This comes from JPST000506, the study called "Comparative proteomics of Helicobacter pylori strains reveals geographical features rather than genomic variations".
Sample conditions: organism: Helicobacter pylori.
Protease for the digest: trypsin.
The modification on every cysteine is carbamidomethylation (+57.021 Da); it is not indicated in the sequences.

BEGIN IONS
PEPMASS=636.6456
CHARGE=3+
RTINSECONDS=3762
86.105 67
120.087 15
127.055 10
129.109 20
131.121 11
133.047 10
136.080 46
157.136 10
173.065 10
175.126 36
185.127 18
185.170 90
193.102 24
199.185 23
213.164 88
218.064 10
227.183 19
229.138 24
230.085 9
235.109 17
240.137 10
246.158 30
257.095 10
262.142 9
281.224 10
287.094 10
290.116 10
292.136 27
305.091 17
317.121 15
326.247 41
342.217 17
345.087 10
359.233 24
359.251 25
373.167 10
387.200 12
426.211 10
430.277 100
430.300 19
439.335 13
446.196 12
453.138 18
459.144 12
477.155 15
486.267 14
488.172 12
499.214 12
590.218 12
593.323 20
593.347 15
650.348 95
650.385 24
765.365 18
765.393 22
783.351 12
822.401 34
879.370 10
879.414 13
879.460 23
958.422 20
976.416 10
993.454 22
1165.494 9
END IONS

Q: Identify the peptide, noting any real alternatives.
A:
1. VIILCGSGDNGGDGYALAR (99%)

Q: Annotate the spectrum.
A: 246.158 y2 +AR | 359.233 y3 +L | 430.277 y4 +A | 593.347 y5 +Y | 650.348 y6 +G | 765.393 y7 +D | 822.401 y8 +G | 879.414 y9 +G | 993.454 y10 +N | 1165.494 y12 +GD | 213.164 b2 +VI | 326.247 b3 +I | 439.335 b4 +L | 229.138 y2-NH3 | 342.217 y3-NH3 | 976.416 y10-NH3 | 783.351 y16-NH3++ | 185.170 a2 | 157.136 AL-CO internal | 185.127 AL internal | 218.064 CG internal | 235.109 YA internal | 287.094 GDN internal | 305.091 CGS internal | 387.200 ILC internal

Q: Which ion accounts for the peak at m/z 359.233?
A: m/z 359.233 = y3; the last 3 residues (LAR), charge 1+.

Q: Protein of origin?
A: Bifunctional NAD(P)H-hydrate repair enzyme Nnr (nnr, P56176, Helicobacter pylori), residues 48 to 66.